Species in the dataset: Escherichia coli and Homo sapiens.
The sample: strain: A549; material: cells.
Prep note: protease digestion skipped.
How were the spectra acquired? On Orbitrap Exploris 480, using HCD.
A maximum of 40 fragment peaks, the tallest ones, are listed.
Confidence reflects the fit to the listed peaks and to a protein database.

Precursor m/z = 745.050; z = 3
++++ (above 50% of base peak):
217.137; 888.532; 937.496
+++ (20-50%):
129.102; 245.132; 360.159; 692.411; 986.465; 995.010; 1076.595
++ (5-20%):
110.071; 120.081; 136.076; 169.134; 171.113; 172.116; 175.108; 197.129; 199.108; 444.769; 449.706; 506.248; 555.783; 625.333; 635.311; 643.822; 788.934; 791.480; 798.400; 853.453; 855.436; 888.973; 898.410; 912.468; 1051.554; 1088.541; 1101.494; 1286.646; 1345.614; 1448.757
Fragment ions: F immonium at 120.081, internal-PV-CO at 169.134, internal-PV at 197.129, a2 at 217.137, b2 at 245.132, b3 at 360.159, y8++ at 444.769, y17+++ at 625.333, y6 at 692.411, y14++ at 788.934, y7 at 791.480, y15++ at 853.453, y8 at 888.532, y16++ at 888.973, y17++ at 937.496, y18++ at 995.010, y19++ at 1051.554, y10 at 1076.595, b12 at 1345.614, y13 at 1448.757
Best hit: MLDPAEKDEKGMPVTARVVF 99%
Modifications: none
Share of listed intensity explained: 65%
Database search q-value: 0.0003
Source protein: Peroxiredoxin-6 (PRDX6, P30041)
Protein positions: 116-135
Taxon: Homo sapiens
Measured neutral mass: 2232.128 Da
Order not shown by the fragments: D8-K10, G11-M12, T15-F20